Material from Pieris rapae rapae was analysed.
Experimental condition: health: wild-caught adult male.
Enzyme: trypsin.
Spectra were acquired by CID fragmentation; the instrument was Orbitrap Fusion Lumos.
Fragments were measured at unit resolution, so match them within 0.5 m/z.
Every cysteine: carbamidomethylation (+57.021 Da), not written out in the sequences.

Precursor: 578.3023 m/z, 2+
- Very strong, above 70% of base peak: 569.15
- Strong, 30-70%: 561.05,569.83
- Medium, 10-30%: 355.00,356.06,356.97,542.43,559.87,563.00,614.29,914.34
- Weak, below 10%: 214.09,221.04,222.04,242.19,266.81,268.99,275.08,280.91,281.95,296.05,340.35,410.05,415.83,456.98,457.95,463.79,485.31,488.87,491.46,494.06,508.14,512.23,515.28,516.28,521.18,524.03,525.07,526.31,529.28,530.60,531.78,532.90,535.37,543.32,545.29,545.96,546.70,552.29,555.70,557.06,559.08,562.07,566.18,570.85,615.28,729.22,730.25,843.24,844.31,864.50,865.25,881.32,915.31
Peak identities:
275.08	y2
614.29	y5
729.22	y6
914.34	y8
242.19	b2
542.43	b5
881.32	b8
356.06	y6-H2O++
296.05	b3-NH3
410.05	b4-NH3
525.07	b5-NH3
214.09	a2
569.15	p-H2O++
543.32	b5 M+1
615.28	y5 M+1
730.25	y6 M+1
915.31	y8 M+1
Sequence: QIANDPEIQK
Estimated confidence: 95%
Modified residues: none; Molecular formula: C49H82N14O18; Calculated monoisotopic mass: 1154.5932 Da; Precursor mass error: -2.7 ppm; Backbone bonds with an ion: 4 of 9; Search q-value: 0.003; Order not fixed by the main ion series: Q1-I2, A3-N4, P6-I8, Q9-K10